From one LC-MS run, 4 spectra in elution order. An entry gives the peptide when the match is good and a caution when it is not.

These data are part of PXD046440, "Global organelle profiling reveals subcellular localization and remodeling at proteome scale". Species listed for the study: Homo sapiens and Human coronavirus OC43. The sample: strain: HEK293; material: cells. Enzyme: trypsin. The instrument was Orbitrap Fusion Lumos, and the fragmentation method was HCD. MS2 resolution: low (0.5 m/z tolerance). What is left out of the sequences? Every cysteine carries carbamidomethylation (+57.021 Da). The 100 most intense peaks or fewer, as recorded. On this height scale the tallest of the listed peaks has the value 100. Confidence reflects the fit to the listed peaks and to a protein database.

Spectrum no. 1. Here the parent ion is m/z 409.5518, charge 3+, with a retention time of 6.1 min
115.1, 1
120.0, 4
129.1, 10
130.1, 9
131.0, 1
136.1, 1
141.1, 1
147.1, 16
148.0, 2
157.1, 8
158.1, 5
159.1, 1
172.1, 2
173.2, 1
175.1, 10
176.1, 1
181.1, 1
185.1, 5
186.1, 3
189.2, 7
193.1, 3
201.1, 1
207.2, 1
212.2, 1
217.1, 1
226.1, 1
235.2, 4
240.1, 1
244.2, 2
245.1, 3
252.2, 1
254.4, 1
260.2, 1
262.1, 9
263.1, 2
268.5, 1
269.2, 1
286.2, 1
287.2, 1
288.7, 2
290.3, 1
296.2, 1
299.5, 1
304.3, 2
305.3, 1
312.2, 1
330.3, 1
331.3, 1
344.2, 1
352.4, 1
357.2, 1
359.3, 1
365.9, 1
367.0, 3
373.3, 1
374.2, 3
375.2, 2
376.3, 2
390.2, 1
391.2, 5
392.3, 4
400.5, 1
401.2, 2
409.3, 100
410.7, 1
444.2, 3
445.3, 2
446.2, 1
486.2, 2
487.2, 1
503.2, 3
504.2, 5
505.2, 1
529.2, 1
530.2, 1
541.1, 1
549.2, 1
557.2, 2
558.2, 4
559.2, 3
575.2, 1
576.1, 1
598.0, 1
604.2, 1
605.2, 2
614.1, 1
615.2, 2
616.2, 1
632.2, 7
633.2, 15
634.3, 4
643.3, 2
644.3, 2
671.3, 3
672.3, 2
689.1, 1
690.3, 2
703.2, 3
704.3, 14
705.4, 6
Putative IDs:
#1 YEPVSGAKTFK (leaning, 75%)
Labelled peaks: 147.1 [y1]; 262.1 [y4++]; 390.2 [b3]; 633.2 [b6]; 704.3 [b7]; 129.1 [y1-H2O]; 120.0 [immonium F]; 634.3 [b6 13C]; 705.4 [b7 13C]

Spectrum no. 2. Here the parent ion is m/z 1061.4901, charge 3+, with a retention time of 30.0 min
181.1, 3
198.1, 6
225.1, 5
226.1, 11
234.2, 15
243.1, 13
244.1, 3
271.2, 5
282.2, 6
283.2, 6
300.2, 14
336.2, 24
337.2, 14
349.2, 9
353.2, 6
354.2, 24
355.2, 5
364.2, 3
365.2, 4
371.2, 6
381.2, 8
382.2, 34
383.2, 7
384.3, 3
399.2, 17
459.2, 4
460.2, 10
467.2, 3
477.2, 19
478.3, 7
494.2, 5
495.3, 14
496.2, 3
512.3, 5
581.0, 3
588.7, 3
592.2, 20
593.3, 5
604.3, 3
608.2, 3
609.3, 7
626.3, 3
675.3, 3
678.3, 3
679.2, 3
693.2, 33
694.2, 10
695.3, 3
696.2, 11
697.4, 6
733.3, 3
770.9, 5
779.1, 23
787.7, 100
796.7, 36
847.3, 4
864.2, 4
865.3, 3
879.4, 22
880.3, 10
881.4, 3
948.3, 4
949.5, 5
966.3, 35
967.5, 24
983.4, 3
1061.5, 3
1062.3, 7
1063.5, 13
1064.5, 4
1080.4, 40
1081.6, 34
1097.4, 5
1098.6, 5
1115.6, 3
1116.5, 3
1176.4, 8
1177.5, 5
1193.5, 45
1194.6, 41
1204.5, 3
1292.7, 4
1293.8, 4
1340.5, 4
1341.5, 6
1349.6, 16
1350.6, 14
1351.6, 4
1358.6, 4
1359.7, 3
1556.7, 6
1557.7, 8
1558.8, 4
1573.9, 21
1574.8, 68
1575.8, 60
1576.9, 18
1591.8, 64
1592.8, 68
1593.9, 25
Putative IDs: no peptide assigned

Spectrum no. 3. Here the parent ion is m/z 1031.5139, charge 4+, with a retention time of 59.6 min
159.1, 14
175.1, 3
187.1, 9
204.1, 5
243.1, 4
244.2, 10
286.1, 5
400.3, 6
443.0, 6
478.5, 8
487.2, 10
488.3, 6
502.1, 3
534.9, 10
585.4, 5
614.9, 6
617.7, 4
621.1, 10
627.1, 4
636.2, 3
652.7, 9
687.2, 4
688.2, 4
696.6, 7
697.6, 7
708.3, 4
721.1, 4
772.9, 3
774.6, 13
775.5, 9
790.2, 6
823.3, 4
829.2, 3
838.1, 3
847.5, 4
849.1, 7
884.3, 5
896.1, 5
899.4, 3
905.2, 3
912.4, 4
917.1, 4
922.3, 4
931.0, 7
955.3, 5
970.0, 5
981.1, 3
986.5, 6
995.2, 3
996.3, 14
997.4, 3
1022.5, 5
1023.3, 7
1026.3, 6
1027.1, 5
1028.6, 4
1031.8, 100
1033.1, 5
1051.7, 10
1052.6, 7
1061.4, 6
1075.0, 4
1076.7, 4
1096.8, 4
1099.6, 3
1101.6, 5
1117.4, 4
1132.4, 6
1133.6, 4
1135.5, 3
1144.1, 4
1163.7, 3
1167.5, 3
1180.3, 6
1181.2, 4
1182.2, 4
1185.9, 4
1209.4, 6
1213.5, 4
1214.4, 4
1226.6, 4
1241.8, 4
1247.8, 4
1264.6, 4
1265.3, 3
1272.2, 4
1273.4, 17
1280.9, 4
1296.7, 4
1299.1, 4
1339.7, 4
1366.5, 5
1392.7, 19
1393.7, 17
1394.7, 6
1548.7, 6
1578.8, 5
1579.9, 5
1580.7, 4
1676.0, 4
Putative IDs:
#1 RVFSVGTHAITTYN[+0.9840]PNTLEVTNQWPYGDICSISPVGK (leaning, 75%)
#2 RVFSVGTHAITTYNPN[+0.9840]TLEVTNQWPYGDICSISPVGK (doubtful, 10%)
#3 RVFSVGTHAITTYNPNTLEVTNQWPYGDICSISPVGK isolated at M+1 (doubtful, 5%)
Labelled peaks (best match): 204.1 [y2]; 400.3 [y4]; 487.2 [y5]; 244.2 [y5++]; 687.2 [y7]; 847.5 [y8]; 1132.4 [y11]; 1392.7 [y13]; 1578.8 [y14]; 884.3 [b8]; 443.0 [b8++]; 955.3 [b9]; 478.5 [b9++]; 534.9 [b10++]; 585.4 [b11++]; 636.2 [b12++]; 1548.7 [b14]; 823.3 [b15++]; 931.0 [b17++]; 1101.6 [b20++]; 1209.4 [b22++]; 1273.4 [b23++]; 849.1 [b23+++]; 1366.5 [b24++]; 1051.7 [b19++ or b10-NH3]; 159.1 [immonium W]; 1393.7 [y13 13C]; 1579.9 [y14 13C]

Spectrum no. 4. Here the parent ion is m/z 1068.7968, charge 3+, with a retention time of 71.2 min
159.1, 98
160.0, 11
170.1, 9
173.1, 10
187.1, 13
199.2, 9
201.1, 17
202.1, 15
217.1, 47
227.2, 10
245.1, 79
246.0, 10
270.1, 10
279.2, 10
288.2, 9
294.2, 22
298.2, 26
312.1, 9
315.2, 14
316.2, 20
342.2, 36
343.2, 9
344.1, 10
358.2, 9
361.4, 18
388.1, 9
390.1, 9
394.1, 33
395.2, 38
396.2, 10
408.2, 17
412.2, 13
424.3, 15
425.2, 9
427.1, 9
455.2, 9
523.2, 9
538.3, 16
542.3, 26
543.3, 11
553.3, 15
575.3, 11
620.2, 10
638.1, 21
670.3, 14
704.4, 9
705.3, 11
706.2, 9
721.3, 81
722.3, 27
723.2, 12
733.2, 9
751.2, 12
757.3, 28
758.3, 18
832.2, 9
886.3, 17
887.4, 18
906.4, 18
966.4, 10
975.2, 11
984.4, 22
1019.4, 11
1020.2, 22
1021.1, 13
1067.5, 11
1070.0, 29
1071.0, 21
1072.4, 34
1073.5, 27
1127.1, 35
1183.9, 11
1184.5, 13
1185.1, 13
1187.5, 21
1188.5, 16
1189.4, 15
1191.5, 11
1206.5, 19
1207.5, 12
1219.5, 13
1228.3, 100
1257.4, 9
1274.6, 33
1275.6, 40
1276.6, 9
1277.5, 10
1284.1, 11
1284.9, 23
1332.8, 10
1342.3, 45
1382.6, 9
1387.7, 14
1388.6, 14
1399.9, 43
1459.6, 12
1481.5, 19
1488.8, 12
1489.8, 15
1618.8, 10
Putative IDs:
#1 DEYDDLSDLTAAQQETLSDWESQFTFK plus a sodium ion in place of a proton (+21.982 Da), site not determined (fairly confident, 90%)
Labelled peaks: 294.2 [y2]; 395.2 [y3]; 542.3 [y4]; 670.3 [y5]; 757.3 [y6]; 886.3 [y7]; 1072.4 [y8]; 1187.5 [y9]; 1274.6 [y10]; 1387.7 [y11]; 1488.8 [y12]; 1019.4 [y17++]; 1284.1 [y22++]; 245.1 [b2]; 408.2 [b3]; 523.2 [b4]; 751.2 [b6]; 620.2 [b5-H2O]; 217.1 [a2]; 638.1 [b5 or y10++]; 159.1 [immonium W]; 396.2 [y3 13C]; 543.3 [y4 13C]; 758.3 [y6 13C]; 1073.5 [y8 13C]; 1188.5 [y9 13C]; 1388.6 [y11 13C]